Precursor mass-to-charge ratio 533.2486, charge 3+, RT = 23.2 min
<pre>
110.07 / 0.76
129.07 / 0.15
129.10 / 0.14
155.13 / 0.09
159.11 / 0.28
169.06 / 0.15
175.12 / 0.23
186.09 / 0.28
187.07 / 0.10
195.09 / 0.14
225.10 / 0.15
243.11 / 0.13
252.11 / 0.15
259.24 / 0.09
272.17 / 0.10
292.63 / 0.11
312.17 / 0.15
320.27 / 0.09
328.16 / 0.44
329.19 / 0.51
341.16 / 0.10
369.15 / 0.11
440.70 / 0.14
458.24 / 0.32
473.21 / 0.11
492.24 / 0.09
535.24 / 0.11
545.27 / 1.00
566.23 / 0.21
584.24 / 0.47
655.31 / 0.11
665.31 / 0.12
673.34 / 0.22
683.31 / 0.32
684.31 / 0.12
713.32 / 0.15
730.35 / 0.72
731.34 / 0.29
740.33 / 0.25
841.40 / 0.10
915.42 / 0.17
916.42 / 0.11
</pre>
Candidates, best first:
#1 SSGHSQVGQGQSEGPR, probability 99%
Monoisotopic mass: 1596.7241 Da
Precursor error: -0.1 ppm
Intensity explained: 76%
Bond coverage: 11 of 15
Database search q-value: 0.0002
From protein: Filaggrin (FLG, P20930)
Residues: 2543-2558
Neutral mass: 1596.724 Da
Cleavage: one end was not made by the enzyme
Residues whose order the peaks leave open: S1-H4, S5-Q6
Fragment assignments:
<pre>
110.07 / 0.76 <immonium H>
129.07 / 0.15 <unknown>
129.10 / 0.14 <unknown>
155.13 / 0.09 <unknown>
159.11 / 0.28 <unknown>
169.06 / 0.15 <int EG-H2O>
175.12 / 0.23 <y1+>
186.09 / 0.28 <int GQ>
187.07 / 0.10 <int EG>
195.09 / 0.14 <int GH>
225.10 / 0.15 <int HS>
243.11 / 0.13 <int GQG>
252.11 / 0.15 <unknown>
259.24 / 0.09 <unknown>
272.17 / 0.10 <y2+>
292.63 / 0.11 <b6++>
312.17 / 0.15 <y3-NH3+>
320.27 / 0.09 <unknown>
328.16 / 0.44 <y6-H2O++>
329.19 / 0.51 <y3+>
341.16 / 0.10 <unknown>
369.15 / 0.11 <b4+>
440.70 / 0.14 <unknown>
458.24 / 0.32 <y4+>
473.21 / 0.11 <unknown>
492.24 / 0.09 <unknown>
535.24 / 0.11 <unknown>
545.27 / 1.00 <y5+>
566.23 / 0.21 <b6-H2O+>
584.24 / 0.47 <b6+>
655.31 / 0.11 <unknown>
665.31 / 0.12 <b7-H2O+>
673.34 / 0.22 <y6+>
683.31 / 0.32 <b7+>
684.31 / 0.12 <unknown>
713.32 / 0.15 <y7-NH3+>
730.35 / 0.72 <y7+>
731.34 / 0.29 <unknown>
740.33 / 0.25 <b8+>
841.40 / 0.10 <unknown>
915.42 / 0.17 <y9+>
916.42 / 0.11 <unknown>
</pre>

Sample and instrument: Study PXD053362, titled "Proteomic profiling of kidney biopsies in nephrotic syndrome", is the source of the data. The sample material stems from Homo sapiens. Sample details: material: laser-microdissected kidney biopsy tissue (FFPE); clinical group: idiopathic nephrotic syndrome. Proteolysis: trypsin. Fragmentation by HCD; spectra measured on Orbitrap Exploris 480.